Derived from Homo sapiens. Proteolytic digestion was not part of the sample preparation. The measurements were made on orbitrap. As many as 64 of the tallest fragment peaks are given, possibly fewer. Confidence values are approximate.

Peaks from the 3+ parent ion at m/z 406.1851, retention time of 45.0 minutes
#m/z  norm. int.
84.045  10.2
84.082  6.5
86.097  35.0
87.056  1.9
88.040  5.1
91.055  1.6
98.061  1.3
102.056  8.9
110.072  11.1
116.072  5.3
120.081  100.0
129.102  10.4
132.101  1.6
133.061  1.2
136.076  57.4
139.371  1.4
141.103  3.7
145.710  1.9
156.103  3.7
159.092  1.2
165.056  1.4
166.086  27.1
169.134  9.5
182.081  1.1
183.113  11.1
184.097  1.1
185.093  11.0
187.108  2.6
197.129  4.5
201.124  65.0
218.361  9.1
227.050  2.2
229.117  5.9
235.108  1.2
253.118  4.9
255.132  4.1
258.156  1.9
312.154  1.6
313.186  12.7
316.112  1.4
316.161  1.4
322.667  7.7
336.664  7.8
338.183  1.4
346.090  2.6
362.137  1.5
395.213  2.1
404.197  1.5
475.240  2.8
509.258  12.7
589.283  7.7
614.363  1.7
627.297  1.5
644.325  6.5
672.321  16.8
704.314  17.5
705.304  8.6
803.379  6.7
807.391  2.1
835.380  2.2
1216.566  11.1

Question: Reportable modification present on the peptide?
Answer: Nope.

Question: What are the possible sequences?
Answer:
1. TRHNYYESF [very strong, 99%]

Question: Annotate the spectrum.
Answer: imm. E-18 (84.045), imm. N (87.056), imm. E (102.056), imm. H (110.072), imm. F (120.081), imm. Y (136.076), y1 (166.086), y2-18 (235.108), y2 (253.118), b4^2 (255.132), b2 (258.156), b5^2 (336.664), b3 (395.213), b4 (509.258), a5 (644.325), b5 (672.321), a6 (807.391), b6 (835.380)